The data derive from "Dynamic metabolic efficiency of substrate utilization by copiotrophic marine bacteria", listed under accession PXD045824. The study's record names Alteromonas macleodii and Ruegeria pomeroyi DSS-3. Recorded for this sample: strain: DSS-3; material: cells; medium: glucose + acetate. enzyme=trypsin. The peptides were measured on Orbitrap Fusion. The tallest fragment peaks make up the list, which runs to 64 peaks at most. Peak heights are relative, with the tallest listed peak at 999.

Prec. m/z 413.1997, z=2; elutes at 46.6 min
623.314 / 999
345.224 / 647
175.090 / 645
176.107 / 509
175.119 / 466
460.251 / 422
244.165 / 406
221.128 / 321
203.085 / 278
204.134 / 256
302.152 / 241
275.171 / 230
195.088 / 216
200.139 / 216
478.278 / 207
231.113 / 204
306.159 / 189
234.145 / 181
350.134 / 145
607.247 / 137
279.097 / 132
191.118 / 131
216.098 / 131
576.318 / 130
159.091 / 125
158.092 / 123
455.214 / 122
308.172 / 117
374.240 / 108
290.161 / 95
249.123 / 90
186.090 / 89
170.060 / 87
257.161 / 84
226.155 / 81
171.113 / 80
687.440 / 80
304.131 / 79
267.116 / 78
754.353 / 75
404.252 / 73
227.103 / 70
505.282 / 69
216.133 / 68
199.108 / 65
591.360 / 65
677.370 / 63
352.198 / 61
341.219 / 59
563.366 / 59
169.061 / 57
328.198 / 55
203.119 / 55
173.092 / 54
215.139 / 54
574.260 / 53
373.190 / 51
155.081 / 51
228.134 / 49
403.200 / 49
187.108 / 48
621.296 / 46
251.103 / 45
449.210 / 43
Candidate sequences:
  AMYDAVR | 0.99
Modifications: none | Elemental formula: C35H56N10O11S | Error: -0.3 ppm | Cleavages seen: 5 of 6 | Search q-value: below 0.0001 | Protein match: Dihydrodipicolinate synthase family protein (SPO1701, Q5LSR5) | Position in protein: 224-230 | Protein's organism: Ruegeria pomeroyi | Observed mass: 824.385 Da
Ion assignments: 158.092 is y1-NH3 | 175.090 is a2 | 175.119 is y1 | 203.085 is b2 | 257.161 is y2-NH3 | 328.198 is y3-NH3 | 345.224 is y3 | 350.134 is YDA internal | 460.251 is y4 | 623.314 is y5 | 754.353 is y6